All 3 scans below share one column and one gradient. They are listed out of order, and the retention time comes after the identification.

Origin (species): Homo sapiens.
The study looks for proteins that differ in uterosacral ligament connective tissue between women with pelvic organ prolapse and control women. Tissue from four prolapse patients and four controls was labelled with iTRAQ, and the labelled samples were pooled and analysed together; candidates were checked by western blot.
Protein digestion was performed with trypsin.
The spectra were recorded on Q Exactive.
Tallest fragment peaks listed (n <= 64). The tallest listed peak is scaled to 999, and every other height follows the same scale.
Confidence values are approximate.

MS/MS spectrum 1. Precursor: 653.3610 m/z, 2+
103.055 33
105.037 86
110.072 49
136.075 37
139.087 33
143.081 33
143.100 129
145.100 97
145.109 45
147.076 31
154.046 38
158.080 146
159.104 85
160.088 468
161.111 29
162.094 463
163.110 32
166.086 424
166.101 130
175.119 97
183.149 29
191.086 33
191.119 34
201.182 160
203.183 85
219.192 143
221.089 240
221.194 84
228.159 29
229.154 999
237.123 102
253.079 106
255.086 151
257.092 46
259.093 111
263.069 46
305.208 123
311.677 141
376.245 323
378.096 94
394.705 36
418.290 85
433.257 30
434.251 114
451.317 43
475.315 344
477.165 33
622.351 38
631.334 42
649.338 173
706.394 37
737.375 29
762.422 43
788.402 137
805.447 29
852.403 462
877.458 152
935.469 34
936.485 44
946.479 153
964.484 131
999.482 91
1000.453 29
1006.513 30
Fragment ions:
229.154	y2
649.338	b3
946.479	b6-H2O
877.458	b5
964.484	b6
305.208	tag ion
434.251	b1
936.485	a6
762.422	b4
631.334	b3-H2O
Likeliest peptide: [iTRAQ8plex]-ETNLDSLPL (0.99)
tR = 73.7 min

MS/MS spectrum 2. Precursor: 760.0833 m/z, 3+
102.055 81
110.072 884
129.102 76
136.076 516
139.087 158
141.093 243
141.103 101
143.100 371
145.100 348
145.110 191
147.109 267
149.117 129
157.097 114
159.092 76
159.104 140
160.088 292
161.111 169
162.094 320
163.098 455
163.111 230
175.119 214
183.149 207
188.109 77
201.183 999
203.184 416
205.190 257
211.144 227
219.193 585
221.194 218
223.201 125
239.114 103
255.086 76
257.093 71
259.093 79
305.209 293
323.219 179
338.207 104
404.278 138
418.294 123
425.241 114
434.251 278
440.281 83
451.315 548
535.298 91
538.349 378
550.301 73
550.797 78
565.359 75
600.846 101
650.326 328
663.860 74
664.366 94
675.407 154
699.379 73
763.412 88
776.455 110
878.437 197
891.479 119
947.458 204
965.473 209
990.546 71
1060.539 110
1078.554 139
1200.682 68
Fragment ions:
110.072	imm(H)
451.315	y1
538.349	y2
650.326	b3
305.209	tag ion
434.251	b1
965.473	b6
947.458	b6-H2O
878.437	b5
675.407	y3
1078.554	b7
891.479	y5
425.241	PLVD internal
776.455	y4
1060.539	b7-H2O
338.207	y3^2
600.846	y8^2
535.298	b2
763.412	b4
102.055	imm(E)
990.546	y6
1200.682	y8
Likeliest peptide: [iTRAQ8plex]-ETN[Deamidated]LDSLPLVDTHSK[iTRAQ8plex] (0.99)
tR = 49.3 min

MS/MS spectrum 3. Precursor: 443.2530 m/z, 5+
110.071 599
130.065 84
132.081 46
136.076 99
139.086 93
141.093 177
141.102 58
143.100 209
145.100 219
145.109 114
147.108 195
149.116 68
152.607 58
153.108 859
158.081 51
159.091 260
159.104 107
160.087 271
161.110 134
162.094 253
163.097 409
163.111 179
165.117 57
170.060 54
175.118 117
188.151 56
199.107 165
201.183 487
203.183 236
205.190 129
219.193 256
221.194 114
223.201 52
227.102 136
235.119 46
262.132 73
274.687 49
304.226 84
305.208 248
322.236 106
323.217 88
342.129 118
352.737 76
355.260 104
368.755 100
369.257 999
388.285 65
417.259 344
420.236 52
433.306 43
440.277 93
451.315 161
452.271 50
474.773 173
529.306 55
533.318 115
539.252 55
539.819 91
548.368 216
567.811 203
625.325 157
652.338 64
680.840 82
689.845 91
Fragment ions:
369.257	b1^2
417.259	y4^2
159.091	imm(W)
548.368	y2
567.811	y6^2
474.773	y5^2
451.315	y1
625.325	y7^2
342.129	PED internal
689.845	y8^2
539.819	b4^2
680.840	y8-H2O^2
352.737	y3^2
274.687	y2^2
433.306	y1-H2O
Likeliest peptide: [iTRAQ8plex]-K[iTRAQ8plex]PEDWDERPK[iTRAQ8plex] (0.99)
tR = 31.7 min